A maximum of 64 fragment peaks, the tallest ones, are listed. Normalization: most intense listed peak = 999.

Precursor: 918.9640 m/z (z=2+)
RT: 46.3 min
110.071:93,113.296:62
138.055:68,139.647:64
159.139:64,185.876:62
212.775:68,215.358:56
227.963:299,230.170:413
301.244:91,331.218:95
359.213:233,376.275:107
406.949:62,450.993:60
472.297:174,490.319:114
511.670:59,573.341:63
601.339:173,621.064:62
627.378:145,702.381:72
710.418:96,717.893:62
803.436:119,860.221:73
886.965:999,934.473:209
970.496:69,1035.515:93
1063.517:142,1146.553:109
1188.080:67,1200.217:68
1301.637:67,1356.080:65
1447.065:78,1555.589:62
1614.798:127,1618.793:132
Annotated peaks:
y1 376.28
y2 490.32
y3 627.38
b1 359.21
b2 472.30
b3 601.34
b4 702.38
b5 803.44
b6 934.47
b7 1063.52
y4-CH4SO 710.42
y6-CH4SO 970.50
y9-CH4SO 1301.64
b8-CH4SO 1146.55
a1 331.22
a3 573.34
a7 1035.52
p-CH4SO++ 886.97
H immonium 110.07
intact tag 230.17
Interpretation: [TMT6plex]-EIETTMEM[Oxidation]HNK[TMT6plex] - 99%
PTMs: a TMT 6/10/11-plex tag on the N-terminus, oxidation on M8 and a TMT 6/10/11-plex tag on K11 | Chemical formula: C71[13C]8H131N17[15N]2O26S2 | Monoisotopic mass: 1835.9163 Da | Explained intensity: 66% | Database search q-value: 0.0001 | Precursor neutral mass: 1835.913 Da | Residues the ladder does not order: none

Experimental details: Organism of origin: Drosophila melanogaster. Protein digestion was performed with trypsin. Acquired on Orbitrap Fusion with HCD.